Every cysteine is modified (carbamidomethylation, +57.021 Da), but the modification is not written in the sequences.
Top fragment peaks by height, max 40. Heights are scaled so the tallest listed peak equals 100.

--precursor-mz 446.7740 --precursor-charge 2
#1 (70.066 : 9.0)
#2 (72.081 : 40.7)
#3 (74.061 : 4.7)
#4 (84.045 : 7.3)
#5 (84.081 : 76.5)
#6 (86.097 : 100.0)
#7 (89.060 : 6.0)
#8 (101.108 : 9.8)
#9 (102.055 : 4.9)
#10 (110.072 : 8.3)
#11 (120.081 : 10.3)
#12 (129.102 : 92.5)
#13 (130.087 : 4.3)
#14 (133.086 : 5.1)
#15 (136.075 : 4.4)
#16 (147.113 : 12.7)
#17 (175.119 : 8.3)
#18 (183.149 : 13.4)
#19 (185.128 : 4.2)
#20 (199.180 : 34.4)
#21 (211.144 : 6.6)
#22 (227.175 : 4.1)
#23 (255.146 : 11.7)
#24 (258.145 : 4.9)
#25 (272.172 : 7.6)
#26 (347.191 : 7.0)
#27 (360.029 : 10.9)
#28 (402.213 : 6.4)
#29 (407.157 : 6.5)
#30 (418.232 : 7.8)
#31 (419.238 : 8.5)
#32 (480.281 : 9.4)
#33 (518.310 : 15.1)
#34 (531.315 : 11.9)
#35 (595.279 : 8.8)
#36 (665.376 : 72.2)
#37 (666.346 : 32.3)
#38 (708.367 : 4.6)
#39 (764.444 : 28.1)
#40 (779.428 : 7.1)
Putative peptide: KVFVFPR, near certain
Molecular formula: C45H69N11O8
Precursor error: +0.4 ppm
Share of listed intensity explained: 43%
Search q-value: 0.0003
Order not shown by the fragments: none
Fragment annotation:
- 70.066: imm P
- 72.081: imm V
- 84.081: imm K-NH3
- 101.108: a1
- 120.081: imm F
- 175.119: y1
- 211.144: b2-NH3
- 255.146: y2-NH3
- 272.172: y2
- 402.213: y3-NH3
- 419.238: y3
- 518.310: y4
- 665.376: y5
- 764.444: y6
Another precursor seems to contribute: TLHDQLVLAAEK (3+), giving y1 147.113, y3 347.191, y4 418.232, y5 531.315, b5 595.279, b6 708.367

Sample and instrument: The protease here was trypsin. Instrument used: Q Exactive Plus.